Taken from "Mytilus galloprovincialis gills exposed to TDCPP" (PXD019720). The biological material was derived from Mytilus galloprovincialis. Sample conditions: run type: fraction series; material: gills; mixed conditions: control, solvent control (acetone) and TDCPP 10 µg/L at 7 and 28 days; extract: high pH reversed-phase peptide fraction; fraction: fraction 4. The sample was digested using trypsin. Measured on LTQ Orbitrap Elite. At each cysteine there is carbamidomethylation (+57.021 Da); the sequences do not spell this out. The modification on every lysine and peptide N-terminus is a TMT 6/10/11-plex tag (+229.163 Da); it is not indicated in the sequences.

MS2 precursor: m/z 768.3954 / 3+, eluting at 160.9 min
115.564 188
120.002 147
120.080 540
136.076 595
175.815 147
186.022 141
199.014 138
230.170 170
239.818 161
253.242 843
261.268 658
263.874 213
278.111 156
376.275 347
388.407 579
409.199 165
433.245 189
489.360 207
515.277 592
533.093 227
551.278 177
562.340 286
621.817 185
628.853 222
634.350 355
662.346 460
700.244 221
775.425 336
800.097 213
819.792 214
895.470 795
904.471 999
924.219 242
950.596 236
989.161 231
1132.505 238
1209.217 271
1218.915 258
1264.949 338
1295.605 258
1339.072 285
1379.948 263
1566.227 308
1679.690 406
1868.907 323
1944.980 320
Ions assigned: 376.275: y1 +K | 562.340: y3 +GE | 895.470: y6 +GEF | 515.277: b3 +GNN | 662.346: b4 +F | 775.425: b5 +L | 904.471: b6 +E | 634.350: a4 | 120.080: Imm-F | 136.076: Imm-Y | 230.170: intact tag
Call: GNNFLEYNNIGEFGEK
Conf.: confident, 99%
Elemental formula: C98[13C]8H157N23[15N]2O32 | Backbone bonds with an ion: 7 of 15 | Observed mass: 2302.164 Da